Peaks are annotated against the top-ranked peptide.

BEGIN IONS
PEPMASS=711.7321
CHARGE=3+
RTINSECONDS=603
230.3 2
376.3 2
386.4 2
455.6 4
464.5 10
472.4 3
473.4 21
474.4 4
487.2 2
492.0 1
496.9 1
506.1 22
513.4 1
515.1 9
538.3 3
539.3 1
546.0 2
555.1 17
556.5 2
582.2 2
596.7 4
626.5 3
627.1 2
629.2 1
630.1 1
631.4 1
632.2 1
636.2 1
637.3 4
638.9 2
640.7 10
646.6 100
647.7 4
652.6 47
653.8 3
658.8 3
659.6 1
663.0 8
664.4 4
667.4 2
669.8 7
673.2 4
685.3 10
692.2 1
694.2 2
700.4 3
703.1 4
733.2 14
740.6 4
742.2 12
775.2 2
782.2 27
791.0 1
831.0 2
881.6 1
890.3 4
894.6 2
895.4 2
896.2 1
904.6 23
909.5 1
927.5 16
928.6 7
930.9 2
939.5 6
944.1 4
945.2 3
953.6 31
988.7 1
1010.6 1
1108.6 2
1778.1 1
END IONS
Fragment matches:
- b4-H3PO4(2+), 464.5
- y2, 473.4
- y2+i, 474.4
- y5-H3PO4(2+) or y4(2+), 506.1
- y5(2+), 555.1
- y6-H3PO4(2+), 596.7
- y3-NH3, 637.3
- b6(2+), 740.6
- b7-H3PO4(2+), 782.2
- b4-H3PO4, 927.5
- b4-H3PO4+i, 928.6
- y5, 1108.6
Proposed sequence: [TMT6plex]-QEK[TMT6plex]T[Phospho]PK[TMT6plex]T[Phospho]PK[TMT6plex]
Confidence: 0.99
Modifications: a TMT 6/10/11-plex tag on the N-terminus, a TMT 6/10/11-plex tag on K3, phosphorylation on T4, a TMT 6/10/11-plex tag on K6, phosphorylation on T7 and a TMT 6/10/11-plex tag on K9 | Molecular formula: C78[13C]16H163N17[15N]4O29P2 | Mass error: -3.5 ppm | Bond coverage: 3 of 8 | Protein's organism: Homo sapiens | Neutral mass: 2132.174 Da

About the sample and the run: Material from Homo sapiens was analysed. The sample: strain: HEK293T; material: cells; extract: phosphopeptide enrichment (Fe-NTA); fraction: 6. Enzyme: trypsin. Which instrument and fragmentation? Orbitrap Fusion Lumos and CID. Fragment m/z values are accurate only to about 0.5.